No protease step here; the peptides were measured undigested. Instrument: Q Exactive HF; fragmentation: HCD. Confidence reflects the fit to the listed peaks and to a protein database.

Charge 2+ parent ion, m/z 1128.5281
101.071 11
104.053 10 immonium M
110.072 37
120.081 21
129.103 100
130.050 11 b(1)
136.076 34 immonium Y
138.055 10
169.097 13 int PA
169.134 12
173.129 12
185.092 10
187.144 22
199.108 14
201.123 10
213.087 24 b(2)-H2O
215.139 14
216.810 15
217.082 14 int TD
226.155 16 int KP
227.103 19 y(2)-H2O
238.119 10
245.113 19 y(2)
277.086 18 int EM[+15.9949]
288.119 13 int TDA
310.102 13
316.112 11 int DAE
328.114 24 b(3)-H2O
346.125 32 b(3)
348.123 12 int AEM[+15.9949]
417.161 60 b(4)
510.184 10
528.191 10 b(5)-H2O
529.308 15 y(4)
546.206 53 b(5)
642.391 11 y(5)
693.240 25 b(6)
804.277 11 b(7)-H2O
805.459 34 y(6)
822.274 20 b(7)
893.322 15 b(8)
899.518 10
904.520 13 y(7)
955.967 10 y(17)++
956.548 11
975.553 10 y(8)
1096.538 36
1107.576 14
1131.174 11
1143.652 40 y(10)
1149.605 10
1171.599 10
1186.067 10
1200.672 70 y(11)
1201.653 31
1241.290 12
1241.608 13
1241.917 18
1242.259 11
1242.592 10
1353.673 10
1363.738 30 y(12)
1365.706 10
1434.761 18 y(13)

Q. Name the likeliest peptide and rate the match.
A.
* [+42.0106]-STDAEM[+15.9949]EAYGPAAVYLRKPE	99%

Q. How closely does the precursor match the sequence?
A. From the calculated m/z, 1128.5281, an error of 0.0 ppm follows.

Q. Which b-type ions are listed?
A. b1, b3, b4, b5, b6, b7 and b8.

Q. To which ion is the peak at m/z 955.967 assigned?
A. The m/z 955.967 peak is y(17)++, meaning the last 17 residues (AEMEAYGPAAVYLRKPE), charge 2+.

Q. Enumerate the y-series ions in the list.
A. y2, y4, y5, y6, y7, y8, y10, y11, y12, y13 and y17.